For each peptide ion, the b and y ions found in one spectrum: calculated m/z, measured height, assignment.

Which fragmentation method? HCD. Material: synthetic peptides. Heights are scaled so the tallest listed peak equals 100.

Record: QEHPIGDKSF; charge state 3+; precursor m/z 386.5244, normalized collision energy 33
• 166.0863 (100) (y1)
• 246.6137 (8) (b4^2)
• 253.1183 (25) (y2)
• 381.2133 (23) (y3)
• 382.2029 (15) (y7^2)
• 389.1799 (10) (b7^2)
• 395.1674 (19) (b3)
• 492.2201 (59) (b4)
• 496.2402 (12) (y4)
• 553.2617 (48) (y5)
• 666.3457 (18) (y6)
• 763.3985 (24) (y7)

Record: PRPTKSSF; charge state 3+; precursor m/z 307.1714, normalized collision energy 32
• 127.5842 (7) (b2^2)
• 166.0863 (66) (y1)
• 253.1183 (8) (y2)
• 254.1611 (100) (b2)
• 290.6819 (7) (b5^2)
• 333.6765 (6) (y6^2)
• 334.1979 (11) (b6^2)
• 377.7140 (2) (b7^2)
• 411.7271 (7) (y7^2)
• 452.2616 (17) (b4)
• 468.2453 (9) (y4)
• 569.2930 (12) (y5)
• 580.3566 (14) (b5)
• 666.3457 (3) (y6)

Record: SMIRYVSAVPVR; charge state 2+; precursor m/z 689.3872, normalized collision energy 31
• 175.1190 (100) (y1)
• 219.0798 (21) (b2)
• 274.1874 (3) (y2)
• 332.1638 (4) (b3)
• 371.2401 (46) (y3)
• 470.3085 (9) (y4)
• 488.2650 (25) (b4)
• 523.8089 (5) (y9^2)
• 541.3456 (13) (y5)
• 552.7972 (4) (b10^2)
• 580.3510 (4) (y10^2)
• 628.3777 (39) (y6)
• 727.4461 (35) (y7)
• 750.3967 (7) (b6)
• 890.5094 (53) (y8)
• 908.4658 (26) (b8)
• 1007.5342 (91) (b9)
• 1203.6554 (39) (b11)

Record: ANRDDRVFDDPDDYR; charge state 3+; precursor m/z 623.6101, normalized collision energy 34
• 175.1190 (9) (y1)
• 186.0873 (1) (b2)
• 286.6248 (1) (b5^2)
• 333.1481 (3) (y5^2)
• 338.1823 (100) (y2)
• 342.1884 (2) (b3)
• 364.6754 (7) (b6^2)
• 390.6616 (1) (y6^2)
• 414.2096 (1) (b7^2)
• 453.2092 (9) (y3)
• 457.2154 (12) (b4)
• 487.7438 (2) (b8^2)
• 545.2573 (30) (b9^2)
• 568.2361 (2) (y4)
• 572.2423 (6) (b5)
• 602.7707 (84) (b10^2)
• 649.2940 (2) (y10^2)
• 651.2971 (1) (b11^2)
• 665.2889 (29) (y5)
• 706.8075 (4) (y11^2)
• 708.8105 (8) (b12^2)
• 764.3210 (1) (y12^2)
• 766.3240 (31) (b13^2)
• 780.3159 (3) (y6)
• 847.8557 (1) (b14^2)
• 895.3428 (2) (y7)
• 1042.4113 (1) (y8)
• 1089.5072 (1) (b9)
• 1141.4796 (1) (y9)

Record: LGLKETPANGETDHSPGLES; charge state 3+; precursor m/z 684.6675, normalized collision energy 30
• 106.0499 (16) (y1)
• 171.1128 (9) (b2)
• 235.0925 (23) (y2)
• 284.1969 (5) (b3)
• 370.2211 (5) (b7^2)
• 405.1980 (1) (y4)
• 405.7396 (3) (b8^2)
• 412.2918 (8) (b4)
• 462.7611 (6) (b9^2)
• 491.2718 (9) (b10^2)
• 502.2508 (17) (y5)
• 541.3344 (23) (b5)
• 589.2828 (5) (y6)
• 642.3821 (61) (b6)
• 705.8102 (1) (y14^2)
• 726.3417 (3) (y7)
• 732.3599 (14) (b14^2)
• 775.8759 (37) (b15^2)
• 810.4720 (28) (b8)
• 824.4023 (6) (b16^2)
• 841.3687 (3) (y8)
• 852.9130 (100) (b17^2)
• 909.4550 (43) (b18^2)
• 924.5149 (6) (b9)
• 941.4449 (1) (y18^2)
• 942.4163 (12) (y9)
• 973.9763 (12) (b19^2)
• 981.5364 (5) (b10)
• 1071.4589 (2) (y10)
• 1128.4803 (4) (y11)
• 1242.5233 (1) (y12)
• 1326.6536 (5) (b13)
• 1463.7125 (3) (b14)
• 1550.7445 (5) (b15)

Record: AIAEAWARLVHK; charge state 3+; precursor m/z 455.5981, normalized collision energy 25
• 147.1128 (2) (y1)
• 185.1284 (13) (b2)
• 256.1656 (1) (b3)
• 284.1717 (2) (y2)
• 383.2401 (1) (y3)
• 385.2082 (1) (b4)
• 455.2745 (7) (y7^2)
• 490.7931 (6) (y8^2)
• 555.3143 (9) (y9^2)
• 590.8329 (100) (y10^2)
• 647.3749 (3) (y11^2)
• 723.4624 (1) (y6)
• 909.5417 (1) (y7)
• 980.5789 (1) (y8)